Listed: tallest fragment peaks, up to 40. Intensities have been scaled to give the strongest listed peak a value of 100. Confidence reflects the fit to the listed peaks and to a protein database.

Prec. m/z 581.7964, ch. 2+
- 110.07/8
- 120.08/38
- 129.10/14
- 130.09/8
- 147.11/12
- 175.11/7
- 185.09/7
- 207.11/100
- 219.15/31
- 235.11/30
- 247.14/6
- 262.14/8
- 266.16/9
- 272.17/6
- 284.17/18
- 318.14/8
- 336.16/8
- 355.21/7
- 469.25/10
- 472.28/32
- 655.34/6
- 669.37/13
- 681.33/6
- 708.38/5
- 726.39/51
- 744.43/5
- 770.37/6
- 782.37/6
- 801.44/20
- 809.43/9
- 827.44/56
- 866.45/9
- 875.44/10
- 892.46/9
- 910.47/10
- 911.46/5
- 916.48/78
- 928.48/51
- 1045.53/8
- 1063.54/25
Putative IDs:
1. SFTTGSLNAHK (99%)
Mods: none; Theoretical neutral mass: 1161.5778 Da; Precursor mass error: +0.4 ppm; Bonds covered: 8 of 10; Source protein: Dipeptidyl peptidase 3 (g.39086, A0A1B6EWL7); Location: 86-96; Precursor neutral mass: 1161.578 Da; Order not fixed by the main ion series: S1-F2, S6-L7
Identified fragments: immonium F (120.08), y_1-H2O (129.10), y_1-NH3 (130.09), y_1 (147.11), a_2 (207.11), b_2 (235.11), y_2-H2O (266.16), y_2 (284.17), b_3-H2O (318.14), b_3 (336.16), y_3 (355.21), y_4 (469.25), y_6 (669.37), y_7-H2O (708.38), y_7 (726.39), y_8-H2O (809.43), y_8 (827.44), y_9-H2O (910.47), y_9-NH3 (911.46), y_9 (928.48)

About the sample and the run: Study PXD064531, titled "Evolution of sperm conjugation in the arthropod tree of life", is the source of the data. Experimental condition: organism: Cuerna striata; material: spermatostyles (pooled from several males); extract: SDS-PAGE gel slice, in-gel tryptic digest; fraction: gel slice 3. Digested with trypsin. Acquired on Orbitrap Fusion Lumos.